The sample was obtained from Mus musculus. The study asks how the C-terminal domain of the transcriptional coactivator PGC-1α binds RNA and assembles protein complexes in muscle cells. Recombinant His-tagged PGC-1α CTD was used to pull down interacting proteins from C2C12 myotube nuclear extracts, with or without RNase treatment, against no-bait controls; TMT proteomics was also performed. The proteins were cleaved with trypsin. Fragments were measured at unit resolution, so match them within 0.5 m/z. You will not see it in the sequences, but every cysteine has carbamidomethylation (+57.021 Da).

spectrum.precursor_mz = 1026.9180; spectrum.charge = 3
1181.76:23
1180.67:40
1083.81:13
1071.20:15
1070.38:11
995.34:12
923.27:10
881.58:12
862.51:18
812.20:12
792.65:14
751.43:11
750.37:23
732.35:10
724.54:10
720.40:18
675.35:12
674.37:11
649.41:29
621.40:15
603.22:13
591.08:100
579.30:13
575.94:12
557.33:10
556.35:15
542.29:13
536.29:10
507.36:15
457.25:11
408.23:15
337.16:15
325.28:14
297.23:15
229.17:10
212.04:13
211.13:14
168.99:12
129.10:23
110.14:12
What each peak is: 603.22 [y7] | 674.37 [y8] | 1083.81 [y13] | 542.29 [y13 2+] | 1180.67 [y14] | 591.08 [y14 2+] | 556.35 [b6] | 750.37 [b8] | 881.58 [b9] | 732.35 [b8-H2O] | 129.10 [a2 or y1-H2O] | 751.43 [b8 isotope] | 1181.76 [y14 isotope]
First choice: VGKAVTPPMPLLTPATPGGLPPAAAVAAAAATAK, 0.60